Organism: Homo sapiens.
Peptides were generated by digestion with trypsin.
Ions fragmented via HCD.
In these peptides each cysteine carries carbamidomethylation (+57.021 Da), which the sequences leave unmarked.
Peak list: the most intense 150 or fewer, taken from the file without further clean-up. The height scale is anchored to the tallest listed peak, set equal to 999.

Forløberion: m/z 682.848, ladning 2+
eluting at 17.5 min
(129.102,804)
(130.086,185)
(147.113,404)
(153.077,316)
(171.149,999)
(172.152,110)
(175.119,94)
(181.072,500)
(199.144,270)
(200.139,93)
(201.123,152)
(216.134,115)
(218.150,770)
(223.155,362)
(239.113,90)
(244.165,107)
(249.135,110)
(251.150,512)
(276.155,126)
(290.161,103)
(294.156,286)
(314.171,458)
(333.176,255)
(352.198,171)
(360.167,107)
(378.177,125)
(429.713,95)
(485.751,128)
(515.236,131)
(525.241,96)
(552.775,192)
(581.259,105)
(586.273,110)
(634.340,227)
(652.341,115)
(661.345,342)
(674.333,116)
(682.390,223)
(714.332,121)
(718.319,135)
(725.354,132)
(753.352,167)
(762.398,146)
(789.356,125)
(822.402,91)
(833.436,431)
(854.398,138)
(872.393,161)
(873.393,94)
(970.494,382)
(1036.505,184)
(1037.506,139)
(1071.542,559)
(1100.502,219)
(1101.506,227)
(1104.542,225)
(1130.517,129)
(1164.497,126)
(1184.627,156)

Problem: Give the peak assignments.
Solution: 147.113 -> y1 | 218.150 -> y2 | 333.176 -> y3 | 634.340 -> y6 | 762.398 -> y7 | 833.436 -> y8 | 970.494 -> y9 | 485.751 -> y9^2 | 1071.542 -> y10 | 1184.627 -> y11 | 181.072 -> b1 | 294.156 -> b2 | 129.102 -> y1-H2O | 130.086 -> y1-NH3 | 200.139 -> y2-H2O | 201.123 -> y2-NH3 | 714.332 -> b6-NH3 | 1130.517 -> b10-NH3 | 153.077 -> a1 | 674.333 -> prec-NH3^2 | 239.113 -> TH internal | 352.198 -> LTH internal

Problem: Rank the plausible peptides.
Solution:
#1 (carb)-HLTHAQSTLDAK 99%

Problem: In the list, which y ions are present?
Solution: y1, y2, y3, y6, y7, y8, y9, y10 and y11.

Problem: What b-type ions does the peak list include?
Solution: b1 and b2.

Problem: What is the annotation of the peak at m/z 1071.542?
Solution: The ion y10 accounts for m/z 1071.542: the last 10 residues (THAQSTLDAK), charge 1+.

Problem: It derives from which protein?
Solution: 3-beta-hydroxysteroid-Delta(8),Delta(7)-isomerase (EBP, Q15125), residues 210 to 221.